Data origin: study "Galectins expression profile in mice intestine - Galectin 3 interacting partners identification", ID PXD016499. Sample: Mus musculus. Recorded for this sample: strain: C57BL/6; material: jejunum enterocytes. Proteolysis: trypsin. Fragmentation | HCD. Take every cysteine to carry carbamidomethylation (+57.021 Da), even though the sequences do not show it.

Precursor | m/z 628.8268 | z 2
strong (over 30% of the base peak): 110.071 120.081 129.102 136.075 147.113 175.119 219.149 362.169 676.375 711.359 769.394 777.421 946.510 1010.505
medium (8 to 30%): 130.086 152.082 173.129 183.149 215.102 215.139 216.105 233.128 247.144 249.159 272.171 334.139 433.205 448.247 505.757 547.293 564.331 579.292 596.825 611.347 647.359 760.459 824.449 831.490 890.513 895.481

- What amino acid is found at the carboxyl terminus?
  K (lysine).

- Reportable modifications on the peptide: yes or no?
  Yes, list oxidation on M6.

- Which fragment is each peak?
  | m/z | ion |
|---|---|
| 147.113 | y1 +K |
| 564.331 | y4 +NFR |
| 711.359 | y5 +M(+15.99) |
| 824.449 | y6 +I |
| 895.481 | y7 +A |
| 448.247 | y7++ |
| 1010.505 | y8 +D |
| 505.757 | y8++ |
| 579.292 | y9++ +F |
| 247.144 | b2 +VF |
| 362.169 | b3 +D |
| 433.205 | b4 +A |
| 129.102 | y1-H2O |
| 130.086 | y1-NH3 |
| 547.293 | y4-NH3 |
| 647.359 | y5-CH4SO |
| 946.510 | y8-CH4SO |
| 219.149 | a2 |
| 596.825 | precursor-CH4SO++ |
| 334.139 | internal FDA |
| 120.081 | imm(F) |

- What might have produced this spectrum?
    VFDAIM(+15.99)NFRK [99%]

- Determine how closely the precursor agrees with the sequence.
  The expected m/z is 628.8264, making the error +0.6 ppm.